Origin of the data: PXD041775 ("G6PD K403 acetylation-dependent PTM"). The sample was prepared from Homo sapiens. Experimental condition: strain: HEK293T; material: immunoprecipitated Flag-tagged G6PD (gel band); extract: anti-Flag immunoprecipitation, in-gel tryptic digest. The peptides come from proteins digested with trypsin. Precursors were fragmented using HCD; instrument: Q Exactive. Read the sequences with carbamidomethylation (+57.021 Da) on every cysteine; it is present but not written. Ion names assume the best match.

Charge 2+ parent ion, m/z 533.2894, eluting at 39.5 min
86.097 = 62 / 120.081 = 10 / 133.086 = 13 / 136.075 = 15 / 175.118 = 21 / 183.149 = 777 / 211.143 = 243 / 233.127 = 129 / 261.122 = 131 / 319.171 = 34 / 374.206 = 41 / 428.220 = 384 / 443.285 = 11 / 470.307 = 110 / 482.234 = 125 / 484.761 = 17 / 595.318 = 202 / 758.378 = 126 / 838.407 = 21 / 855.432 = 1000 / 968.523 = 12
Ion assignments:
  86.097 Imm-L/I
  136.075 Imm-Y
  175.118 y1
  183.149 a2
  211.143 b2
  233.127 int PY-CO
  261.122 int PY
  319.171 y3
  374.206 int IPY
  428.220 y7++
  482.234 y4
  484.761 y8++
  595.318 y5
  758.378 y6
  838.407 y7-NH3
  855.432 y7
  968.523 y8
Match: PIPYIYGSR (near certain, 99%)
Mods: none
Precursor error: -1.2 ppm
Explained intensity: 96%
Bonds covered: 7 of 8
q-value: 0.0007
Observed mass: 1064.564 Da
Stretches of unproven order: G7-S8